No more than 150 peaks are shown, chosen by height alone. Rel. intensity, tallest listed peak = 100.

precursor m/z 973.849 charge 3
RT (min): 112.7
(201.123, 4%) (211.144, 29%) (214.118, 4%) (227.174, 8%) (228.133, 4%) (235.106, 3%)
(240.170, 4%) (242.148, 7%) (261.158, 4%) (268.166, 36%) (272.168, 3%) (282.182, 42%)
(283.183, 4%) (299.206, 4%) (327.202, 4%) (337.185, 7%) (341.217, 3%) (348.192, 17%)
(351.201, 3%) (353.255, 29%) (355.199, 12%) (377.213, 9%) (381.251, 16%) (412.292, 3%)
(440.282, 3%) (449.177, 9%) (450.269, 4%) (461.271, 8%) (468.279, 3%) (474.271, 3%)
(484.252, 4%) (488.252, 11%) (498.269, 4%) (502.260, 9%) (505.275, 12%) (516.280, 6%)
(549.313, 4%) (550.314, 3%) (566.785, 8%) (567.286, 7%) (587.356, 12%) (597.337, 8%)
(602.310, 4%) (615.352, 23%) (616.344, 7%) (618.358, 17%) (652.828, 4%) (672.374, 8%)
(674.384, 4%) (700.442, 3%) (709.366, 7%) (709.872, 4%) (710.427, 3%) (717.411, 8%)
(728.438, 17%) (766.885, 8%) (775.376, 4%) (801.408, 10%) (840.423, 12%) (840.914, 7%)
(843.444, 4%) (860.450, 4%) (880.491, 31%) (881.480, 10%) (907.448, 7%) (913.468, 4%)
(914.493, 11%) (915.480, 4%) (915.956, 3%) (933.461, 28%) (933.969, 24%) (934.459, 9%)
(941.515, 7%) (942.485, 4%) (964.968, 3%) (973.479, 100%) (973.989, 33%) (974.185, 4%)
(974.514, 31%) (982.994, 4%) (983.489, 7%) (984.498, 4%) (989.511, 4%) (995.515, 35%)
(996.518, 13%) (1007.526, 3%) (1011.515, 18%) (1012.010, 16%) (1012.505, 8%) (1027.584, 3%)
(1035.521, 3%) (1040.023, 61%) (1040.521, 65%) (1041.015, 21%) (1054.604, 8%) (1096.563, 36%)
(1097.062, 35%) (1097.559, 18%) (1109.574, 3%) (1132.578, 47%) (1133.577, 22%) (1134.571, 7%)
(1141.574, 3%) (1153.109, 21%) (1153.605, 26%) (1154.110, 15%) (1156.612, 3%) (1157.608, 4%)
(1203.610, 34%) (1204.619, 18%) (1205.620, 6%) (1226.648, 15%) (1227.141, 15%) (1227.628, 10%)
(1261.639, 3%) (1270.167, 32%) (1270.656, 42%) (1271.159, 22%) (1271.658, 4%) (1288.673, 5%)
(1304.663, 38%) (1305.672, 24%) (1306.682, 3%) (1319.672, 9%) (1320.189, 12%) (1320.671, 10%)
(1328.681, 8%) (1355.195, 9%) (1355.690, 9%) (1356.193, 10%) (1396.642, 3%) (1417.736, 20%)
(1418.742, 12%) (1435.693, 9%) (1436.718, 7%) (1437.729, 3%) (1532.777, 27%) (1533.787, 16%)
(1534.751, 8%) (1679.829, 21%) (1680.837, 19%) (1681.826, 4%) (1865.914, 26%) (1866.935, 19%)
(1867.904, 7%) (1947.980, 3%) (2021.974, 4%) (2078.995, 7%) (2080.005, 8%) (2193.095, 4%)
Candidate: LPAVSFLLGGVWFN[+0.9840]LTAHDYVIQTTR, near certain
Mods: deamidation on N14; Share of listed intensity explained: 70%; Source protein: Napsin-A (NAPSA, O96009); Residues: 323-348; Species: Homo sapiens; Order taken from the database: L1-P2, Y20-V21, T24-R26
Fragment annotation: b2 = 211.144, int GGV = 214.118, int LL = 227.174, int LGG = 228.133, int SF = 235.106, int FL = 261.158, int PAV = 268.166, b3 = 282.182, b3 isotope = 283.183, int LGGV = 327.202, int VIQ = 341.217, int SFL = 348.192, a4 = 353.255, int PAVS = 355.199, y3 = 377.213, b4 = 381.251, b5-H2O = 450.269, b5 = 468.279, y4-NH3 = 488.252, y8^2 = 498.269, y4 = 505.275, y9^2 = 566.785, y9^2 isotope = 567.286, a6 = 587.356, b6-H2O = 597.337, y10^2 = 602.310, b6 = 615.352, y5 = 618.358, y11^2 = 652.828, a7 = 700.442, y12^2 = 709.366, y12^2 isotope = 709.872, b7-H2O = 710.427, b7 = 728.438, y13^2 = 766.885, y14^2 = 840.423, y7 = 880.491, y15^2 = 933.461, y15^2 isotope = 933.969, y16^2 = 982.994, y16^2 isotope = 983.489, y8 = 995.515, y8 isotope = 996.518, y17^2 = 1011.515, y17^2 isotope = 1012.010, y17^2 2nd isotope = 1012.505, y18^2 = 1040.023, y18^2 isotope = 1040.521, y18^2 2nd isotope = 1041.015, y19^2 = 1096.563, y19^2 isotope = 1097.062, y19^2 2nd isotope = 1097.559, y9 = 1132.578, y9 isotope = 1133.577, y9 2nd isotope = 1134.571, y20^2 = 1153.109, y20^2 isotope = 1153.605, y20^2 2nd isotope = 1154.110, y10 = 1203.610, y10 isotope = 1204.619, y10 2nd isotope = 1205.620, y21^2 = 1226.648, y21^2 isotope = 1227.141, y22^2 = 1270.167, y11 = 1304.663, y11 isotope = 1305.672, y11 2nd isotope = 1306.682, y23^2 = 1319.672, y24^2 = 1355.195, y24^2 isotope = 1355.690, y24^2 2nd isotope = 1356.193, y12 = 1417.736, y12 isotope = 1418.742, y13 = 1532.777, y13 isotope = 1533.787, y14 = 1679.829, y14 isotope = 1680.837, y14 2nd isotope = 1681.826, y15 = 1865.914, y16-NH3 = 1947.980, y17 = 2021.974, y18 = 2078.995, y18 isotope = 2080.005

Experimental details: The sample was taken from Homo sapiens. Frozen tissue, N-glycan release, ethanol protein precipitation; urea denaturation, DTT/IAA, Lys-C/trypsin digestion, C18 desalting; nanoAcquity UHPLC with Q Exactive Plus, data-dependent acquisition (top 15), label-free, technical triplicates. Digestion protease: trypsin. The experiment used HCD for fragmentation.